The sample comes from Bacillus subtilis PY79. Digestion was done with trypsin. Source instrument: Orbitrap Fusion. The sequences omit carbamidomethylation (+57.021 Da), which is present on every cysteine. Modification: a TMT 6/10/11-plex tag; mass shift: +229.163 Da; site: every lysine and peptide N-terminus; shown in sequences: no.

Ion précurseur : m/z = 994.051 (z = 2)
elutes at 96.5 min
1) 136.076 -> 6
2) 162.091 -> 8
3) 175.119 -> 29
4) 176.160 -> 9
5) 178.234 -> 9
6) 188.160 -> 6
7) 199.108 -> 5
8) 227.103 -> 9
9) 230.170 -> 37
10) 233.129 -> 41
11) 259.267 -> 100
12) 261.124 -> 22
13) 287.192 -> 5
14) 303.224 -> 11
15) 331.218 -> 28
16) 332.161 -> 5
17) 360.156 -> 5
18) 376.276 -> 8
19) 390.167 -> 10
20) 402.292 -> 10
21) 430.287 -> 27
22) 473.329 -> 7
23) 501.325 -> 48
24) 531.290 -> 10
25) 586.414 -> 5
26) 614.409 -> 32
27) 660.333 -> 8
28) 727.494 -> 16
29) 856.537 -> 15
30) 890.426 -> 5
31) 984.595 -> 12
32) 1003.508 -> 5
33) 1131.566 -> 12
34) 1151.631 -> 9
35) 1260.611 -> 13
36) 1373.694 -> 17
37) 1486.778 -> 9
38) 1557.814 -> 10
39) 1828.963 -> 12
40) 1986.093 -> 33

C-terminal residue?
Arginine [R].

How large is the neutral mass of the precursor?
1986.087 Da; that is (m/z − 1.00728) times 2.

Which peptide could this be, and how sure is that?
TVAILEQLTEEQLDR
Estimated probability: 99%

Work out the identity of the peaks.
175.119 y1 | 230.170 tag ion | 303.224 a1 | 331.218 b1 | 402.292 a2 | 430.287 b2 | 473.329 a3 | 501.325 b3 | 531.290 y4 | 586.414 a4 | 614.409 b4 | 660.333 y5 | 727.494 b5 | 856.537 b6 | 890.426 y7 | 984.595 b7 | 1003.508 y8 | 1131.566 y9 | 1260.611 y10 | 1373.694 y11 | 1486.778 y12 | 1557.814 y13